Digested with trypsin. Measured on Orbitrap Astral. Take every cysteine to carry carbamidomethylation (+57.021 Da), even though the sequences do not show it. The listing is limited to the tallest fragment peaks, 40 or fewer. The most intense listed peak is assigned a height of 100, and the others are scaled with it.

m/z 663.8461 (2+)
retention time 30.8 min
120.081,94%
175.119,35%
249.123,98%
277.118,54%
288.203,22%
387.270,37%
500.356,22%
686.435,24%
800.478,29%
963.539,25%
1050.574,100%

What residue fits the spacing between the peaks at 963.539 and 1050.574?
Taking the difference yields 87.035, in agreement with serine (S), residue mass 87.032.

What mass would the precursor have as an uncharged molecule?
First m/z − 1.00728, then × 2: 1325.678 Da.

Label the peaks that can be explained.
{"y1 +R": 175.119, "y2 +I": 288.203, "y3 +V": 387.270, "y4 +L": 500.356, "y5 +W": 686.435, "y6 +N": 800.478, "y7 +Y": 963.539, "y8 +S": 1050.574, "b2 +FE": 277.118, "a2": 249.123, "imm F": 120.081}

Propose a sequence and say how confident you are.
FESYNWLVIR
Certainty: secure, 99%
Other possibilities: none close

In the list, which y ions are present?
y1, y2, y3, y4, y5, y6, y7 and y8.

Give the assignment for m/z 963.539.
m/z 963.539 is due to y7, that is, the last 7 residues (YNWLVIR), charge 1+.

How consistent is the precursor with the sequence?
Calc. m/z 663.8457, error +0.6 ppm.

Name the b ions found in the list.
b2.